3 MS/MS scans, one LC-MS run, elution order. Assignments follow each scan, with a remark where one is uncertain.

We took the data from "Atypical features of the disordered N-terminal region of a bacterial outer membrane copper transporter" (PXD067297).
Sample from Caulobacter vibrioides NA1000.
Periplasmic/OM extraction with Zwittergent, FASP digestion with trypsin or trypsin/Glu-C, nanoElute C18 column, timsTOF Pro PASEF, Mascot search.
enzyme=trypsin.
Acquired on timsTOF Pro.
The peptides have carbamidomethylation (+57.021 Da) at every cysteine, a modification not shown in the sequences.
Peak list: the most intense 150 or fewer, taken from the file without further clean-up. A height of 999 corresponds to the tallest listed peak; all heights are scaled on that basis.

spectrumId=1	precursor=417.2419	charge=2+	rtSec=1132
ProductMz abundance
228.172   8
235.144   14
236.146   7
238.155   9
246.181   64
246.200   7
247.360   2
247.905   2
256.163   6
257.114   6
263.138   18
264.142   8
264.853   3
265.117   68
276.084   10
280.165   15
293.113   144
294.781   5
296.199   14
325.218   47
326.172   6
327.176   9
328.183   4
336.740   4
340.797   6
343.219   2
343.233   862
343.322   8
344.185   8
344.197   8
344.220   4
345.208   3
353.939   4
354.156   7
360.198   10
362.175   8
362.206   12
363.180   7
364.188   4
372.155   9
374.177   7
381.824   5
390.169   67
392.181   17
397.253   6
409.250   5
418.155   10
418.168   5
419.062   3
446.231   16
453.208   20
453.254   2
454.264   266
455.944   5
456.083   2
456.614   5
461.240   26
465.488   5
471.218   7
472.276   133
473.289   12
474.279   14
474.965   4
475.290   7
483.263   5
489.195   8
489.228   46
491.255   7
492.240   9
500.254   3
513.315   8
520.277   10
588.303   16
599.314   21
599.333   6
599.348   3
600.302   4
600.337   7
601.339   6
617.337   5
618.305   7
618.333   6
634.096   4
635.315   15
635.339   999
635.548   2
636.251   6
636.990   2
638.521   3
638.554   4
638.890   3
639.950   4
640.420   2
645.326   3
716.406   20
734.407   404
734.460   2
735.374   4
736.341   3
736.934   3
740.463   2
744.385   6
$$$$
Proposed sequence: VVYEPVK (99%)
Molecular formula: C40H64N8O11; Mass error: -0.2 ppm; Cleavages seen: 5 of 6; Protein's organism: Caulobacter vibrioides; Observed mass: 832.469 Da
Fragment ions: y2 at 246.181, y3 at 343.233, y4 at 472.276, y5 at 635.339, y6 at 734.407, b3 at 362.206, b4 at 491.255, b5 at 588.303, y2-H2O at 228.172, y4-H2O at 454.264, b3-H2O at 344.197, internal-VY-CO at 235.144, internal-VY at 263.138, internal-YE-CO at 265.117, internal-YE at 293.113, internal-EPV at 326.172, internal-VYE at 392.181, internal-VY isotope at 264.142

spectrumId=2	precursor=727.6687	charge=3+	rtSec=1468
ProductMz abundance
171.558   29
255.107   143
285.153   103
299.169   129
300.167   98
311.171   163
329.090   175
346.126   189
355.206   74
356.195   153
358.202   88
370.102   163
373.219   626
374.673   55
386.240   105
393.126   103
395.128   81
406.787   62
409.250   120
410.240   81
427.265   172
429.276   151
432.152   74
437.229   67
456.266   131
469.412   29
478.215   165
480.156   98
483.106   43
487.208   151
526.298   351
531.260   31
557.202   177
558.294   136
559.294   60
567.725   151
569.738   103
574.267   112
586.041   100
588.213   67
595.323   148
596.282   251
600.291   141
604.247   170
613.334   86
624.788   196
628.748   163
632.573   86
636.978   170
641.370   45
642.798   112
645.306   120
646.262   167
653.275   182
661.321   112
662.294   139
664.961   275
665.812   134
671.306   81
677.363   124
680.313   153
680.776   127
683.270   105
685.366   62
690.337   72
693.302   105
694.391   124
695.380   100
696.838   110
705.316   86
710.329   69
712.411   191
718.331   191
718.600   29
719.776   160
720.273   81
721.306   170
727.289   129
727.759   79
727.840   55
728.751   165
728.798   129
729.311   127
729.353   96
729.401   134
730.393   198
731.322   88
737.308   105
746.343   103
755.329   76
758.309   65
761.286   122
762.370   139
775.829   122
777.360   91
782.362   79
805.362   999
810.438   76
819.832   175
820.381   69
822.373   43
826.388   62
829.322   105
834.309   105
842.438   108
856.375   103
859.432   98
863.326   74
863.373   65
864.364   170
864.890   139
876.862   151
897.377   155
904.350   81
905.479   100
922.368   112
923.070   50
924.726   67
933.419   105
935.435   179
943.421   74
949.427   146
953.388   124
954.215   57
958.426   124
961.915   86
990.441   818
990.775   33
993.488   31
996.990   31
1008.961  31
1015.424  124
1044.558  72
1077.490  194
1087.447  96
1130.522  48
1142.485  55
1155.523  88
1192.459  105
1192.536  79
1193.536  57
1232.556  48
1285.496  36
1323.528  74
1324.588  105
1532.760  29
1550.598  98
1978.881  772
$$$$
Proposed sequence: AVAGGVASVM(ox)MNSGQSCNAPTR (55%) / AVGGGIASVM(ox)MNSGQSCNAPTR (35%) / AVAGGVASVMM(ox)NSGQSCNAPTR (10%)
Observed mass: 2179.984 Da
Fragment ions, assuming the first: y3 at 373.219, y5 at 558.294, y6 at 718.331, y7 at 805.362, y8 at 933.419, y9 at 990.441, b4 at 299.169, b5 at 356.195, b7 at 526.298, b8 at 613.334, b10 at 859.432, y3-H2O at 355.206, y9-NH3²⁺ at 487.208, y12-NH3²⁺ at 653.275, y14-H2O²⁺ at 775.829, y15-NH3²⁺ at 819.832, y19-NH3²⁺ at 961.915, b8-H2O at 595.323, b9-H2O at 694.391, internal-M(ox)MN at 393.126, internal-M(ox)MNS at 480.156, y5 isotope at 559.294

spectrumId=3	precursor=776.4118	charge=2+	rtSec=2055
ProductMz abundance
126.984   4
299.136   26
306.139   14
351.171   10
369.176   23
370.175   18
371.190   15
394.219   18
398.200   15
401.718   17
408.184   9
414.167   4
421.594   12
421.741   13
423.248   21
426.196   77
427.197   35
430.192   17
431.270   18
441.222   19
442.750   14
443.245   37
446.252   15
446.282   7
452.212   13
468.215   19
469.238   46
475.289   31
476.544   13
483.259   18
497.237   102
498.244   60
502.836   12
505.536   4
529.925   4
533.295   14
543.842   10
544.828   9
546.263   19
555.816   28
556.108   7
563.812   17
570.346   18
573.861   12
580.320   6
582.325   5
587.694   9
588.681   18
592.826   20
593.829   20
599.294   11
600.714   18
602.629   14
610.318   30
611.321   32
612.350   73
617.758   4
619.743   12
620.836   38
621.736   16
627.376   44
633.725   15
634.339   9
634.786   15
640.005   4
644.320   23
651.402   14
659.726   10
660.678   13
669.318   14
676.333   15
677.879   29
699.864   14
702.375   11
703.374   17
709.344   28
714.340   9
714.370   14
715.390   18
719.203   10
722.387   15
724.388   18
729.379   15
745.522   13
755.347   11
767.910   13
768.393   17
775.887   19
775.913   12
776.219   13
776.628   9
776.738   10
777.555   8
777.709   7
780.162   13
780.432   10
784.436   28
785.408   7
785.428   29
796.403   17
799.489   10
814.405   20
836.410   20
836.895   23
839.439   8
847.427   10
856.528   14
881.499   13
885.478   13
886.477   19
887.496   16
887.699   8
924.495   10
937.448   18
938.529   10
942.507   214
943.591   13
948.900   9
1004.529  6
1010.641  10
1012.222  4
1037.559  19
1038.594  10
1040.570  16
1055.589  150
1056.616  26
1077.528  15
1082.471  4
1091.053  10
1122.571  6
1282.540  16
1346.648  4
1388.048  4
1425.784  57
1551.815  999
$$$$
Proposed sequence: (pyro)-QSLGGALGTATHGTGIK (99%)
Molecular formula: C66H110N20O23; Mass error: +2.4 ppm; Cleavages seen: 10 of 16; Protein's organism: Caulobacter vibrioides; Observed mass: 1550.809 Da
Fragment ions: y5 at 475.289, y6 at 612.350, y8 at 784.436, y9 at 885.478, y9²⁺ at 443.245, y10 at 942.507, y11 at 1055.589, y12²⁺ at 563.812, y14²⁺ at 620.836, b4 at 369.176, b5 at 426.196, b6 at 497.237, b7 at 610.318, b9 at 768.393, b10 at 839.439, b12 at 1077.528, y10-H2O at 924.495, y11-H2O at 1037.559, b4-H2O at 351.171, b5-H2O at 408.184, a6 at 469.238, a7 at 582.325, p-NH3²⁺ at 767.910, p at 1551.815, b5 isotope at 427.197, b6 isotope at 498.244